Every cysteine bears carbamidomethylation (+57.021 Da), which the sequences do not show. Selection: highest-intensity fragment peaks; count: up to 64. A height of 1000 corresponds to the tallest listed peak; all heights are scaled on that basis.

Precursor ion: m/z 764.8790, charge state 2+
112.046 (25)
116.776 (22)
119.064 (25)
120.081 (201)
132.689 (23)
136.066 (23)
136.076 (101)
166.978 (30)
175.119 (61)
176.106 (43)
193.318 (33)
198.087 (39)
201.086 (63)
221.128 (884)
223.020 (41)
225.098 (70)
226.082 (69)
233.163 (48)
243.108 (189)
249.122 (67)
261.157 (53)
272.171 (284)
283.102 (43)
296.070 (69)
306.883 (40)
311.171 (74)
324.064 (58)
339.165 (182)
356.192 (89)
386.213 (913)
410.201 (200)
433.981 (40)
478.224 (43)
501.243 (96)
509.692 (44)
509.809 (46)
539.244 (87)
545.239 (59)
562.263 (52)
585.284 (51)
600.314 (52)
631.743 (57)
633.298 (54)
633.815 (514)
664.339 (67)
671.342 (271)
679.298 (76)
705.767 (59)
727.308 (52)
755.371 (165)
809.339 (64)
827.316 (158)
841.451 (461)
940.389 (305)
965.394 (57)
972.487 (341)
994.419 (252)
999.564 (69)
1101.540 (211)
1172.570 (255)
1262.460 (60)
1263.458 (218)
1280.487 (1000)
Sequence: QNLAEMGLAVDPNR selected as M+1
Confidence: 90%
Monoisotopic mass: 1526.7511 Da | From protein: Nucleolar protein 16 (NOP16, Q9Y3C1) | Position in protein: 51-64 | Protein's organism: Homo sapiens | Precursor neutral mass: 1527.743 Da (M+1 peak) | Order taken from the database: Q1-N2, G7-L8, P12-N13
Peak annotations: 175.119 is y1 +R; 386.213 is y3 +PN; 501.243 is y4 +D; 600.314 is y5 +V; 671.342 is y6 +A; 841.451 is y8 +GL; 972.487 is y9 +M; 1101.540 is y10 +E; 1172.570 is y11 +A; 243.108 is b2 +QN; 356.192 is b3 +L; 225.098 is b2-H2O; 226.082 is b2-NH3; 339.165 is b3-NH3; 410.201 is b4-NH3; 539.244 is b5-NH3; 727.308 is b7-NH3; 755.371 is p-H2O²⁺; 201.086 is int. AE

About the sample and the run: Sampled organism(s): Homo sapiens. Digestion was done with trypsin. The data were collected using HCD fragmentation.